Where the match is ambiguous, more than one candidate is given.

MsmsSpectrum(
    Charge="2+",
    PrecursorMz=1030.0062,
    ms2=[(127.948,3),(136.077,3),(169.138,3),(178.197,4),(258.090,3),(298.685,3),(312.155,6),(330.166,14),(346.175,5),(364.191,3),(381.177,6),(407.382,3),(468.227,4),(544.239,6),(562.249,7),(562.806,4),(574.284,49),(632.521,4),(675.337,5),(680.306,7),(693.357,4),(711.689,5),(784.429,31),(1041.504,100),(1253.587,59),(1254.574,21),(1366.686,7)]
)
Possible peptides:
* ISELSYLPDPC(cam)PLPSNEK [very likely, 90%]
Modified residues: carbamidomethylation on C11
Elemental formula: C91H143N21O31S
Theoretical neutral mass: 2057.9980 Da
Mass error: -0.1 ppm
Protein's organism: Trichoplusia ni
Measured neutral mass: 2057.998 Da
Fragment assignments: {"y9": 1041.504, "y11": 1253.587, "y5": 574.284, "y7": 784.429, "b3": 330.166, "internal PDPC(cam)PL": 680.306, "y12": 1366.686, "b3-H2O": 312.155, "b6-H2O": 675.337, "internal LSY-H2O": 346.175, "internal PC(cam)PL": 468.227, "b6": 693.357, "internal LSY": 364.191, "internal PC(cam)": 258.090, "Imm-Y": 136.077}

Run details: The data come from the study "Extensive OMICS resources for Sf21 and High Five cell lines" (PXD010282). Species in the dataset: Spodoptera frugiperda and Trichoplusia ni. Cleaved with trypsin. Note that fragments of known charge are reported as if singly charged.